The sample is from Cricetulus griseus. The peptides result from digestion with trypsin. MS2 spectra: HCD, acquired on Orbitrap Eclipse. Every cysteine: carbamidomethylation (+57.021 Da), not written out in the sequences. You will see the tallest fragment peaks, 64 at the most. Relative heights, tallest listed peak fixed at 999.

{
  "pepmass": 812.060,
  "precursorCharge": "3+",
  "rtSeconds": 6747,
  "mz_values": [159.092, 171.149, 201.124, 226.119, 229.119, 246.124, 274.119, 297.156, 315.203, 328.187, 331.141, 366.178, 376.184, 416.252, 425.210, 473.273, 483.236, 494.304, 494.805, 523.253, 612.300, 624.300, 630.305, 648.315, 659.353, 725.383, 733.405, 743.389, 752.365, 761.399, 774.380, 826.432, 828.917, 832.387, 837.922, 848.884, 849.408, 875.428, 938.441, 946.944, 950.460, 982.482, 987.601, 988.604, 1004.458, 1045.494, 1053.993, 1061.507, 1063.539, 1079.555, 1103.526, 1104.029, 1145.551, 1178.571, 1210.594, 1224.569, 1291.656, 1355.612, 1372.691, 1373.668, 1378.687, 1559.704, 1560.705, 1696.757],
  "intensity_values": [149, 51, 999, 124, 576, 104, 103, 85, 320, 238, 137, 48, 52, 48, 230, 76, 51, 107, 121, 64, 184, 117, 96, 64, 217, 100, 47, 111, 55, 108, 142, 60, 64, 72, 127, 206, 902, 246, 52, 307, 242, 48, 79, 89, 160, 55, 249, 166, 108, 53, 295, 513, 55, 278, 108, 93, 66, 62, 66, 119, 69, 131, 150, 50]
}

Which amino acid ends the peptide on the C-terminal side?
That is lysine (K).

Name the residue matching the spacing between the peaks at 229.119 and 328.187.
They sit 99.068 apart, and that matches valine (V) (residue mass 99.068).

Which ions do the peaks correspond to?
201.124,a2
229.119,b2
1104.029,y19(2+) 13C
315.203,y3
946.944,y16(2+)
1103.526,y19(2+)
1053.993,y18(2+)
875.428,y8
328.187,b3
659.353,y6
848.884,y14(2+)
1061.507,y9
1004.458,y17(2+)
159.092,Imm-W
774.380,y7
1373.668,b12
1210.594,b11
1224.569,y10
473.273,y5
1355.612,y11
1079.555,b10
1696.757,y14
416.252,y4

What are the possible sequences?
DIVVDPVHGFMYWTDWGTPAK - almost certain, 99%
Further peaks fit a co-eluting peptide: SWGLGFLPQASIDLTPQTFNDK [z=3] - b2 274.119, b3 331.141, y3 376.184, y4 523.253, y5 624.300, b6 648.315, b7 761.399, y7 849.408, y8 950.460, y9 1063.539, y10 1178.571, y11 1291.656, b13 1372.691, y12 1378.687